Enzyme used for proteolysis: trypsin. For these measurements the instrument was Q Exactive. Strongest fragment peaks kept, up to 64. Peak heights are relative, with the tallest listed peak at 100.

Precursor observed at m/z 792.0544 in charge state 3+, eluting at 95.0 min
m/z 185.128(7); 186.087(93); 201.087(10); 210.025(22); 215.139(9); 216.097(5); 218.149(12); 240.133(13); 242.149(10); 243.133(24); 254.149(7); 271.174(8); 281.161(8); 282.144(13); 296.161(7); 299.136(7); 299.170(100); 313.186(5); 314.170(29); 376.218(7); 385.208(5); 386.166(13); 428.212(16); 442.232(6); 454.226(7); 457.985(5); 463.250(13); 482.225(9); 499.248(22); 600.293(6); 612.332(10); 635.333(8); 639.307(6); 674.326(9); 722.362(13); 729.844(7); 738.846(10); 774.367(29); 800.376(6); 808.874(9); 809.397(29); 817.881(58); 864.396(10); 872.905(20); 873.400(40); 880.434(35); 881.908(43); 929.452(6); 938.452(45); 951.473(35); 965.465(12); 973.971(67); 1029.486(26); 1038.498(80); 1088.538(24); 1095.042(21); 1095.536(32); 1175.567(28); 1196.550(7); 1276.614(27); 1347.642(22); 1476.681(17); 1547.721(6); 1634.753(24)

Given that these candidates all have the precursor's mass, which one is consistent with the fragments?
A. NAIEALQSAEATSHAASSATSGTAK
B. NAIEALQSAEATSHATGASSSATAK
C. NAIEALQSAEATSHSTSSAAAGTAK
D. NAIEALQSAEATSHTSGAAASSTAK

Answer: A, NAIEALQSAEATSHAASSATSGTAK.

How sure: 99%
Peak identities: {"b3": 299.170, "b2": 186.087, "y22 2+": 1038.498, "y21 2+": 973.971, "y18 2+": 817.881, "y20 2+": 938.452, "y19 2+": 881.908, "y19-NH3 2+": 873.400, "y11": 951.473, "y10": 880.434, "y23 2+ isotope": 1095.536, "y9": 809.397, "y17 2+": 774.367, "internal AIE": 314.170, "y13": 1175.567, "y14": 1276.614, "y22-H2O 2+": 1029.486, "internal IE": 243.133, "y12": 1088.538, "y18": 1634.753, "y15": 1347.642, "b5": 499.248, "y23 2+": 1095.042, "y19-H2O 2+": 872.905, "y16": 1476.681, "b4": 428.212, "y5": 463.250, "y8": 722.362, "b3-NH3": 282.144, "y21-NH3 2+": 965.465, "y2": 218.149, "internal LQ": 242.149, "y16 2+": 738.846, "internal EA": 201.087, "b6": 612.332, "y18-H2O 2+": 808.874, "y15 2+": 674.326, "b5-NH3": 482.225, "internal IE-CO": 215.139, "a3": 271.174, "b3-H2O": 281.161, "y7": 635.333, "internal AIE-H2O": 296.161, "y4": 376.218, "internal AI": 185.128, "y16-H2O 2+": 729.844, "y17": 1547.721, "internal EALQ": 442.232, "y20-H2O 2+": 929.452, "internal QS": 216.097, "internal AIEA": 385.208, "internal ALQ": 313.186}